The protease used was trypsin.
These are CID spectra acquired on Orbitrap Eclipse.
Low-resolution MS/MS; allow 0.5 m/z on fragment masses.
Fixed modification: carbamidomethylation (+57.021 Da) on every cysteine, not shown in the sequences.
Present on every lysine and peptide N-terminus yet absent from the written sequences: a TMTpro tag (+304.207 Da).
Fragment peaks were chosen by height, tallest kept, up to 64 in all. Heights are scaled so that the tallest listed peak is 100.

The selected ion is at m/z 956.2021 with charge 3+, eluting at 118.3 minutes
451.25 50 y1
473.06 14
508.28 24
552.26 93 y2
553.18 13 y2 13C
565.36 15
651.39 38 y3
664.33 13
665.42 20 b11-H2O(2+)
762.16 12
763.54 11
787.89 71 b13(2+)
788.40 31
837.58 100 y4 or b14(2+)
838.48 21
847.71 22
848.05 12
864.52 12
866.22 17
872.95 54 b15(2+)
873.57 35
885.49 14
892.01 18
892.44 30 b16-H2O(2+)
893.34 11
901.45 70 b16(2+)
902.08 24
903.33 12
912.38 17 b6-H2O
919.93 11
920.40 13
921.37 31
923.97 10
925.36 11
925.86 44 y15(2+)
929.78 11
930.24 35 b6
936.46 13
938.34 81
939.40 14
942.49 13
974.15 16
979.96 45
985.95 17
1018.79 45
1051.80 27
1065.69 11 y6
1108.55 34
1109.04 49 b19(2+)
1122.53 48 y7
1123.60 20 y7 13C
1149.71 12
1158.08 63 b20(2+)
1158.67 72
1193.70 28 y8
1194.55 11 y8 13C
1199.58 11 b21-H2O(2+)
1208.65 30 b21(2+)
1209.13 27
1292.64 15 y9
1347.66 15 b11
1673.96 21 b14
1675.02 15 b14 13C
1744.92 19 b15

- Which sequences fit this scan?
  VLNNQGSGTTAQVVAGIDWVTK
How sure: confident, 99%

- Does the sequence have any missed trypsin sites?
  Zero.

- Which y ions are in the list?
  y1, y2, y3, y6, y7, y8, y9 and y15.

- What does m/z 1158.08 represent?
  m/z 1158.08 represents b20(2+), namely the first 20 residues (VLNNQGSGTTAQVVAGIDWV), charge 2+.

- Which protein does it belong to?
  Alkaline serine exoprotease A (KY5_5185, A0A291QFG7), residues 224 to 245.